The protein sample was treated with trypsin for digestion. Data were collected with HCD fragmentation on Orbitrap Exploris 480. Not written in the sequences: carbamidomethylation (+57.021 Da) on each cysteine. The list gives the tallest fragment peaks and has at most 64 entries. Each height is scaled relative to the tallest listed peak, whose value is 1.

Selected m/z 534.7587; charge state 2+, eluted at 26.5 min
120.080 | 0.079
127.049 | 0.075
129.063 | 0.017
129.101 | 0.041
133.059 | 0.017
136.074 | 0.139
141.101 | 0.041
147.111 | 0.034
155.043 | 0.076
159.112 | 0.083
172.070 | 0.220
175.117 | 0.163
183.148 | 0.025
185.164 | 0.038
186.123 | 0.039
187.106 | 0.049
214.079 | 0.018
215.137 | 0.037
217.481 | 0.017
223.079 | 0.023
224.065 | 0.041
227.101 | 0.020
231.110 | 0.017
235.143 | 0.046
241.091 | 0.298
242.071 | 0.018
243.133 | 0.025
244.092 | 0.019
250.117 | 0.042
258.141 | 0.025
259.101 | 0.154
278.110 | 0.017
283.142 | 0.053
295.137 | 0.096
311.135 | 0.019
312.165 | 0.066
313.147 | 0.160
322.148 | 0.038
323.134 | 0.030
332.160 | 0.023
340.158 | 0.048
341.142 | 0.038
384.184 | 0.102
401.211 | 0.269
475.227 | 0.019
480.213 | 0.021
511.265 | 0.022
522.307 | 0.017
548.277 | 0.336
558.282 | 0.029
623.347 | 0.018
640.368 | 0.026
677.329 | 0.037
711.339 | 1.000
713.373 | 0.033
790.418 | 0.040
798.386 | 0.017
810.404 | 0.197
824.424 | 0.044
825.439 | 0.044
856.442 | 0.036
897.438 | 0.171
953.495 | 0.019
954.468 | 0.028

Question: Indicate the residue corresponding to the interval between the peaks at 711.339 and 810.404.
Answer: The difference is 99.065, which corresponds to valine (V), residue mass 99.068.

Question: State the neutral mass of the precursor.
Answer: M = (m/z − 1.00728) × 2 = 1067.503 Da.

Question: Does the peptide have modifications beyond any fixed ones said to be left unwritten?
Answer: No, none to report.

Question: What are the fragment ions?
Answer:
175.117  y1
401.211  y3
548.277  y4
711.339  y5
810.404  y6
897.438  y7
172.070  b2
259.101  b3
384.184  y3-NH3
155.043  b2-NH3
241.091  b3-H2O
340.158  b4-H2O
341.142  b4-NH3
159.112  SV-CO internal
187.106  SV internal
227.101  PE internal
283.142  YF-CO internal
311.135  YF internal
120.080  immonium F
136.074  immonium Y

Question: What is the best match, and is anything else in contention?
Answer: GNSVYFPER, 0.99

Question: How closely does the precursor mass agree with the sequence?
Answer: The calculated m/z comes out at 534.7591, for an error of -0.7 ppm.

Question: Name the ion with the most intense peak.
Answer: The signal at m/z 711.339 corresponds to y5, namely the last 5 residues (YFPER), charge 1+.

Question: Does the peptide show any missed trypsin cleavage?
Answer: Zero.

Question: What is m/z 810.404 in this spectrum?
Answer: Assignment for m/z 810.404: y6, i.e. the last 6 residues (VYFPER), charge 1+.